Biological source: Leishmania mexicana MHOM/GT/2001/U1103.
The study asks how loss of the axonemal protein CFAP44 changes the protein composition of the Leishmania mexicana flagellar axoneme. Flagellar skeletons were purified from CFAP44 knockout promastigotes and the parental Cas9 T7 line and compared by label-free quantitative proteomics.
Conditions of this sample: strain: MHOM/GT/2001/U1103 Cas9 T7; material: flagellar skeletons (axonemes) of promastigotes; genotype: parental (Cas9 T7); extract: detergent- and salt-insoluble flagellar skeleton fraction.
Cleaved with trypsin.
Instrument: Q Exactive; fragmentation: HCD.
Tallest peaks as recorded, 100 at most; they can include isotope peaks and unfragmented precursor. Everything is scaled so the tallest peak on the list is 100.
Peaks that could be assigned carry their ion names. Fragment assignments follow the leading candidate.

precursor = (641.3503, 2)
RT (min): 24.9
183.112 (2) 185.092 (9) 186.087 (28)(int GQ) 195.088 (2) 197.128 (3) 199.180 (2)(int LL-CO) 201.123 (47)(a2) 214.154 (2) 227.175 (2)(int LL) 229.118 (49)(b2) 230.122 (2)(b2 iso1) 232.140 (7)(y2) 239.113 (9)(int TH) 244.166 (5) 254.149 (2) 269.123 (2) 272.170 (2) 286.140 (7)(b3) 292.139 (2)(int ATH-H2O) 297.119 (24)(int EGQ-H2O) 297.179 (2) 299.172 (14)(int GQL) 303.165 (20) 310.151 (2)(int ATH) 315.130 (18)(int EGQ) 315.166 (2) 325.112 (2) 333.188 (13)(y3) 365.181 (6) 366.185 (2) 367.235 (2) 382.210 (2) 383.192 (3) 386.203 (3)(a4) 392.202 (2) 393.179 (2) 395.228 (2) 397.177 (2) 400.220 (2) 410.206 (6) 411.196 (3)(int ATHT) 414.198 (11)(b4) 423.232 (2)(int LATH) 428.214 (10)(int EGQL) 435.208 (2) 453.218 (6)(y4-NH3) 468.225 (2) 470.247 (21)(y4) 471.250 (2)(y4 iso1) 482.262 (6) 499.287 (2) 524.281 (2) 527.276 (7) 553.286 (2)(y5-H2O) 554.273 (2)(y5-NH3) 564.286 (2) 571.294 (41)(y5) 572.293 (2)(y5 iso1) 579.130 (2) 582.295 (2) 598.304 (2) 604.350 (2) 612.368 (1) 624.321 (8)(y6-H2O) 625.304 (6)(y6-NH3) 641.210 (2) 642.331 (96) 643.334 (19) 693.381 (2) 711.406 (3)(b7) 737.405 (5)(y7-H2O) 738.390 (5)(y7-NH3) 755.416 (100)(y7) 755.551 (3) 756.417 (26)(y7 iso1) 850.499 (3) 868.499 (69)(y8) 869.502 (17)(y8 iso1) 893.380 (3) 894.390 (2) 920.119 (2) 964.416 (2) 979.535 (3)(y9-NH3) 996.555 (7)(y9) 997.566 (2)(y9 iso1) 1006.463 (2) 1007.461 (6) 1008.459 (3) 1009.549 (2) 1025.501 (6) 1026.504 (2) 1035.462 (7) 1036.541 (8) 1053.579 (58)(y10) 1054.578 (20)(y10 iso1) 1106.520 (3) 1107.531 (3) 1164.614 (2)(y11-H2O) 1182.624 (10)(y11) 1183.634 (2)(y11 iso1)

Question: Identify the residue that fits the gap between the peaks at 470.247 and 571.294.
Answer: It works out to 101.047, which fits threonine (T) (residue mass 101.048).

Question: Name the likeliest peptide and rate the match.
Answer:
1. VEGQLLATHTGR, probability 0.99

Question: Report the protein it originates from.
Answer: Dynein heavy chain (LMXM_33_3880, E9B5I1), residues 940 to 951.

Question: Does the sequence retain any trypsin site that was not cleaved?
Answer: Missed sites: 0.

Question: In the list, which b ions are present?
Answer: b2, b3, b4 and b7.

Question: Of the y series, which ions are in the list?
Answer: y2, y3, y4, y5, y7, y8, y9, y10 and y11.